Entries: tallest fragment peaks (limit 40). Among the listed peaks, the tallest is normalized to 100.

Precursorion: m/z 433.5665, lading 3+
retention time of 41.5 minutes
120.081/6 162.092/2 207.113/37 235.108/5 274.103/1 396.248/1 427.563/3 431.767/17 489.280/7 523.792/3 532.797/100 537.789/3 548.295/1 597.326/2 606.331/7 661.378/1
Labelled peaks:
immonium F	120.081
a2	207.113
b2	235.108
int SDA	274.103
y6²⁺	396.248
precursor-H2O³⁺	427.563
y7²⁺	431.767
y8²⁺	489.280
y9-H2O²⁺	523.792
y9²⁺	532.797
y4-NH3	548.295
y10-H2O²⁺	597.326
y10²⁺	606.331
y5-NH3	661.378
Best match: SFSDALIRFSR - 99%
Elemental formula: C58H91N17O17 | Calculated mass: 1297.6779 Da | Intensity explained: 97% | Cleavages seen: 5 of 10 | Precursor neutral mass: 1297.678 Da

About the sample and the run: Sample details: run type: standard. The data were collected using HCD fragmentation. Sample: chemically synthesised peptides.